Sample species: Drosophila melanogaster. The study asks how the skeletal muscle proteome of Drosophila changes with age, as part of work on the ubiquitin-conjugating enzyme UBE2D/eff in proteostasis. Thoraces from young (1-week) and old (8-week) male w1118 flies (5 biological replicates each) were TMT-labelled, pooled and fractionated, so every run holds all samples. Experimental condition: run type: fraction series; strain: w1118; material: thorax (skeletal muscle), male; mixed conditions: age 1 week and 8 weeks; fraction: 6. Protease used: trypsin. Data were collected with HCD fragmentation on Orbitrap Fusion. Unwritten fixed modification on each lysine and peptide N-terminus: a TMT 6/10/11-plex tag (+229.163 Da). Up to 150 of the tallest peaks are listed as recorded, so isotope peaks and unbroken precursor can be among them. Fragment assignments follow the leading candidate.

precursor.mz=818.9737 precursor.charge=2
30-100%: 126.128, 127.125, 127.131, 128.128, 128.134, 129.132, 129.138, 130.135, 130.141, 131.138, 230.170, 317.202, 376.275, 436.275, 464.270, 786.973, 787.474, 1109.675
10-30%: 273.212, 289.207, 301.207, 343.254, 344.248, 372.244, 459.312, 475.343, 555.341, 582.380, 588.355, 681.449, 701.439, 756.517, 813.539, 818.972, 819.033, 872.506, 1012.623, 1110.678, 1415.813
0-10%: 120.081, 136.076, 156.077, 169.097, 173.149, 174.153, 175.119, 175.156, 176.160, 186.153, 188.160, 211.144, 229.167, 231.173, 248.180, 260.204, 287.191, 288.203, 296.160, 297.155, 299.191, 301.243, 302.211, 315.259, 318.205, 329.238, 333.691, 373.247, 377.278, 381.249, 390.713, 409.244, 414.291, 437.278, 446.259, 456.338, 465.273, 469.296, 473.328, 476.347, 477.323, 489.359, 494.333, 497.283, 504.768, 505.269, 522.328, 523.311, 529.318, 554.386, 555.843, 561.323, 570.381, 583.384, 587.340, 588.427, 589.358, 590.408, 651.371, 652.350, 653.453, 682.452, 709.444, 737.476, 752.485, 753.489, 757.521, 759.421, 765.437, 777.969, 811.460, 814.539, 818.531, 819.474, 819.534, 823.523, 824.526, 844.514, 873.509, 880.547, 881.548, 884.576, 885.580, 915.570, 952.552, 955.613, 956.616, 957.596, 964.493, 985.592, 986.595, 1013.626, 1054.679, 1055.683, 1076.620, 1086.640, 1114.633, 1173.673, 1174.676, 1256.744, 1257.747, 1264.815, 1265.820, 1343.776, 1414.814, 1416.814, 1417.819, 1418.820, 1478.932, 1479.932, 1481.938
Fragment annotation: y1+ +K at 376.275; y2+ +M(ox) at 523.311; y3+ +E at 652.350; y4+ +I at 765.437; y7+ +PTL at 1076.620; y8+ +P at 1173.673; y8++ at 587.340; b1+ +S at 317.202; b2+ +F at 464.270; b3+ +P at 561.323; b5+ +PT at 759.421; b6+ +L at 872.506; b7+ +I at 985.592; b8+ +E at 1114.633; y2-CH4SO+ at 459.312; y3-CH4SO+ at 588.355; y4-CH4SO+ at 701.439; y6-CH4SO+ at 915.570; y7-CH4SO+ at 1012.623; y8-CH4SO+ at 1109.675; y8-CH4SO++ at 555.341; y9-CH4SO+ at 1256.744; b2-H2O+ at 446.259; a1+ at 289.207; a2+ at 436.275; a6+ at 844.514; a7+ at 957.596; a8+ at 1086.640; prec-CH4SO++ at 786.973; prec++ at 818.972; internal PPT at 296.160; internal PPTL at 409.244; internal PPTLI at 522.328; internal PPTLIE at 651.371; immonium F at 120.081; cleaved tag at 230.170; reporter at 126.128; reporter at 127.125; reporter at 127.131; reporter at 128.128; reporter at 128.134; reporter at 129.132; reporter at 129.138; reporter at 130.135; reporter at 130.141; reporter at 131.138; cleaved tag M+1 at 231.173; b1+ M+1 at 318.205; y1+ M+1 at 377.278; a2+ M+1 at 437.278; b2+ M+1 at 465.273; y8-CH4SO++ M+1 at 555.843; y3-CH4SO+ M+1 at 589.358; prec-CH4SO++ M+1 at 787.474; prec++ M+1 at 819.474; b6+ M+1 at 873.509; b7+ M+1 at 986.595; y7-CH4SO+ M+1 at 1013.626; y8-CH4SO+ M+1 at 1110.678; y8+ M+1 at 1174.676; y9-CH4SO+ M+1 at 1257.747
Interpretation: SFPPTLIEM(ox)K
How sure: firm, 99%
Molecular formula: C70[13C]8H127N13[15N]2O20S
Monoisotopic mass: 1635.9312 Da
Precursor mass error: +1.0 ppm
Bond coverage: 8 of 9
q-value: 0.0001
Protein's organism: Drosophila melanogaster
Looks chimeric with: AAPLVAAGPAIVK, 2+, precursor 818.53. Ions: b2+ at 372.244; b3+ at 469.296; y2+ at 475.343; b4+ at 582.380; y3+ at 588.427; b5+ at 681.449; b6+ at 752.485; y5+ at 756.517; y6+ at 813.539; b7+ at 823.523; b8+ at 880.547; y7+ at 884.576; y8+ at 955.613; y9+ at 1054.679; y11+ at 1264.815